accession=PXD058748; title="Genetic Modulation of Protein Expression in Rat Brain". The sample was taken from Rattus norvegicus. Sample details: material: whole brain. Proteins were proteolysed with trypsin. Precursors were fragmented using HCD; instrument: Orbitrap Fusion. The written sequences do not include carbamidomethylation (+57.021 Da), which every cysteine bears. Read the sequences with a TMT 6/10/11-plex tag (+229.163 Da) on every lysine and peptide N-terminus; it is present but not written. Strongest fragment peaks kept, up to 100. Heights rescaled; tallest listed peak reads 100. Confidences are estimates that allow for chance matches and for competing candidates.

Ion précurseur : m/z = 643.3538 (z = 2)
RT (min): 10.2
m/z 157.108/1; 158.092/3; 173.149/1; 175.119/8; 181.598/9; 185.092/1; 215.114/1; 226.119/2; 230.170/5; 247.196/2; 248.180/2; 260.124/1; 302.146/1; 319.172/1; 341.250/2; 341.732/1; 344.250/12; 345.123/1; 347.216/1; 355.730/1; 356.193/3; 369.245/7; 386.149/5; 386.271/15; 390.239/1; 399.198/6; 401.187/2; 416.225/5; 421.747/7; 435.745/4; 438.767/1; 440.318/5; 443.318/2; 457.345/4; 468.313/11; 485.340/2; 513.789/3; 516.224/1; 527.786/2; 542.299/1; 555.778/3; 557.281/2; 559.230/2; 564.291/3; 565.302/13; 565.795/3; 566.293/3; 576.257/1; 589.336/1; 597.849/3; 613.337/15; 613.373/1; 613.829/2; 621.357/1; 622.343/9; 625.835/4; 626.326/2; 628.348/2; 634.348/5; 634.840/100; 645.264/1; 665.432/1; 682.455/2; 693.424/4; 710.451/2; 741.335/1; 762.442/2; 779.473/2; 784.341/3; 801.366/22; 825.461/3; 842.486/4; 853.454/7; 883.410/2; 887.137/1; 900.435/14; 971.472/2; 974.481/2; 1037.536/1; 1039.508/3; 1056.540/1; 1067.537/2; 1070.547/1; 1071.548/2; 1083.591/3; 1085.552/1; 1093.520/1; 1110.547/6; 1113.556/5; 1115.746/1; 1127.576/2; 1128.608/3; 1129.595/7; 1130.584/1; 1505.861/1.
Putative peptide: RVPQCPSGR, probability 99%
Modified residues: only the fixed ones
Formula: C50[13C]4H93N18[15N]O15S
Calculated monoisotopic mass: 1284.6924 Da
Error: +0.5 ppm
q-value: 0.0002
Organism: Rattus norvegicus
Neutral mass: 1284.693 Da
Stretches of unproven order: P3-Q4
Peak labels: 634.840 is p-NH3^2 | 801.366 is y7 | 386.271 is b1 | 900.435 is y8 | 468.313 is b2-NH3 | 175.119 is y1 | 853.454 is b5-NH3 | 399.198 is y4-NH3 | 416.225 is y4 | 230.170 is whole tag | 386.149 is PQC internal | 634.348 is p-H2O^2 | 457.345 is a2 | 693.424 is b4-NH3 | 435.745 is b5^2 | 158.092 is y1-NH3 | 784.341 is y7-NH3 | 226.119 is PQ internal | 485.340 is b2 | 883.410 is y8-NH3 | 710.451 is b4 | 527.786 is b7^2 | 682.455 is a4 | 559.230 is y5-NH3 | 401.187 is y7^2 | 576.257 is y5 | 355.730 is b4^2 | 345.123 is CPS internal | 157.108 is y1-H2O | 1037.536 is b7-NH3 | 302.146 is y3-NH3 | 347.216 is b4-NH3^2 | 185.092 is PS internal | 215.114 is y2-NH3 | 319.172 is y3